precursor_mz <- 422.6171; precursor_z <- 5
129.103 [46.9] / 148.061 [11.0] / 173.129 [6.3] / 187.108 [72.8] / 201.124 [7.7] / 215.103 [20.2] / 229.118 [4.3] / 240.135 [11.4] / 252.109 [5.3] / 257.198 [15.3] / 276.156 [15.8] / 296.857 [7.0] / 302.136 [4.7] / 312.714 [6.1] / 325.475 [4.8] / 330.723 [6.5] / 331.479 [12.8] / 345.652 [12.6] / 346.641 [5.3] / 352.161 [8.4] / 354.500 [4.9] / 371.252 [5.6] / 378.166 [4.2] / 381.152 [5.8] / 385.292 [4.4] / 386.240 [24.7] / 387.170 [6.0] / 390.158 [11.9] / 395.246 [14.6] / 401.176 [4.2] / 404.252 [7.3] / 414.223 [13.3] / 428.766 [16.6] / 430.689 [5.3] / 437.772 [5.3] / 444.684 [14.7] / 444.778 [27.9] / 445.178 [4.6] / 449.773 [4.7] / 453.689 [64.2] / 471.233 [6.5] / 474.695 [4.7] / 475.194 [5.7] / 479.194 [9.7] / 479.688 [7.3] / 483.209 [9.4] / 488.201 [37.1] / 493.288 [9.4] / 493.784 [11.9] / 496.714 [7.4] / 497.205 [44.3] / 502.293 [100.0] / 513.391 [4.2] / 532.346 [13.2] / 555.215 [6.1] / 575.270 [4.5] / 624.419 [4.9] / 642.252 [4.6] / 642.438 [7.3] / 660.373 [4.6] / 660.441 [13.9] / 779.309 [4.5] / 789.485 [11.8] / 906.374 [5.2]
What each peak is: 148.061 is y1, 173.129 is internal-SI-CO, 187.108 is a2, 201.124 is internal-SI, 215.103 is b2, 229.118 is internal-ID, 252.109 is internal-HN, 257.198 is internal-KK, 276.156 is y2, 296.857 is y7³⁺, 302.136 is b5²⁺, 330.723 is y5²⁺, 345.652 is b6²⁺, 352.161 is b3, 385.292 is internal-KKK, 386.240 is y3-H2O, 387.170 is b7-H2O²⁺, 395.246 is y6²⁺, 404.252 is y3, 444.684 is b8-H2O²⁺, 444.778 is y7²⁺, 445.178 is b8-NH3²⁺, 453.689 is b8²⁺, 488.201 is b9-H2O²⁺, 493.288 is y8-H2O²⁺, 493.784 is y8-NH3²⁺, 497.205 is b9²⁺, 502.293 is y8²⁺, 513.391 is internal-KKKK, 532.346 is y4, 660.441 is y5, 789.485 is y6, 906.374 is b8
Peptide candidates:
1. DVHNHSTDSIDVEKKKKE 99%
Mods: none; Elemental formula: C88H145N27O33; Calculated mass: 2108.0498 Da; Error: -0.3 ppm; Bond coverage: 14 of 17; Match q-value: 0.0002; Protein's organism: Trichoplusia ni; Precursor neutral mass: 2108.049 Da

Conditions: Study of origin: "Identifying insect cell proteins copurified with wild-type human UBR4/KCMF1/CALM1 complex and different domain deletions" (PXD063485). Sample origin: Trichoplusia ni. Sample details: strain: High Five cells; material: purified recombinant human UBR4/KCMF1/CALM1 complex with copurified insect proteins; extract: HisTrap affinity and size-exclusion purification. The digest was prepared with Asp-N. Mass spectrometer Orbitrap Exploris 480, fragmentation HCD.